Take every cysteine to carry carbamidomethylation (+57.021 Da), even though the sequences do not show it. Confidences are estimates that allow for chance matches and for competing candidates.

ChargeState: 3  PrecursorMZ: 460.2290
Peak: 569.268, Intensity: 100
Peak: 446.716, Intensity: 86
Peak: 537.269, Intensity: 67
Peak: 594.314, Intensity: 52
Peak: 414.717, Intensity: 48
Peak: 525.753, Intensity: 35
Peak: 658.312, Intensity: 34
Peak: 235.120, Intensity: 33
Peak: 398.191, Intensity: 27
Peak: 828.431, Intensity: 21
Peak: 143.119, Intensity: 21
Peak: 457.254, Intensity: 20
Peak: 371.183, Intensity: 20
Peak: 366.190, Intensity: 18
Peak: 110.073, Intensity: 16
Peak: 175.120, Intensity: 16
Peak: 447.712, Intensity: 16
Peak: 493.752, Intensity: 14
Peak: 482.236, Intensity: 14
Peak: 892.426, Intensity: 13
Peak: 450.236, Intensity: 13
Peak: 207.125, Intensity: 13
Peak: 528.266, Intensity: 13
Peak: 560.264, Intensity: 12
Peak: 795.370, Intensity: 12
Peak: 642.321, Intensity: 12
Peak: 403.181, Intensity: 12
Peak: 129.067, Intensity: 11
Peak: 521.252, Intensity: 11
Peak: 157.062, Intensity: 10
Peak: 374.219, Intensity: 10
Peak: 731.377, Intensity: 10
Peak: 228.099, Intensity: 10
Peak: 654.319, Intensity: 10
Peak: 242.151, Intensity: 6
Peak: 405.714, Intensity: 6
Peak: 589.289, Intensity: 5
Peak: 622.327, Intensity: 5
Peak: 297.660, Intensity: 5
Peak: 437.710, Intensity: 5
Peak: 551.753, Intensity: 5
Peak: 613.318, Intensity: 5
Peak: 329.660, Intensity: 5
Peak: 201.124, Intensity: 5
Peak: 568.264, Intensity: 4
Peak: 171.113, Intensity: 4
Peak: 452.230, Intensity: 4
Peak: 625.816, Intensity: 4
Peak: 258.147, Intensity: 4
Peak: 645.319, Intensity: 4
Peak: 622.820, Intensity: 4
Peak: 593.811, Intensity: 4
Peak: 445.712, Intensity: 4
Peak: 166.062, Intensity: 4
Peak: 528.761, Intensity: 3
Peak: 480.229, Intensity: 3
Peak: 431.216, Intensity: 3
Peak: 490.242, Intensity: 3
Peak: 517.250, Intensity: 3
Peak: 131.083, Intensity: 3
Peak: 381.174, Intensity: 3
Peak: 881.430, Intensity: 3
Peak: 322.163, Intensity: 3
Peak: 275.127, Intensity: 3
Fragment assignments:
Imm-H 110.073
b2 129.067
int(GL-CO) 143.119
int(GL) 171.113
y1 175.120
int(LS) 201.124
int(PH-CO) 207.125
int(PH) 235.120
b3 242.151
int(GLS) 258.147
int(HH) 275.127
y5-CH4SO++ 297.660
y5++ 329.660
y6-CH4SO++ 366.190
y3 374.219
y6++ 398.191
y7-CH4SO++ 414.717
y7++ 446.716
y8-CH4SO++ 450.236
y4-CH4SO 457.254
y8++ 482.236
y9-CH4SO++ 493.752
y4 521.252
y9++ 525.753
y10-CH4SO++ 537.269
y10-H2O++ 560.264
y10++ 569.268
y11-CH4SO++ 593.811
y5-CH4SO 594.314
y12-CH4SO++ 622.327
y11++ 625.816
y12-H2O++ 645.319
y12++ 654.319
y5 658.312
y6-CH4SO 731.377
y6 795.370
y7-CH4SO 828.431
y7 892.426
Best candidate: AGLSSAPHHM[Oxidation]AQR, 99%
Molecular formula: C56H91N21O18S
Monoisotopic mass: 1377.6572 Da
Precursor error: +5.8 ppm
Explained intensity: 83%
Backbone bonds with an ion: 11 of 12
Order taken from the database: A11-Q12

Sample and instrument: The sample analysed here came from Homo sapiens. Ions fragmented via HCD.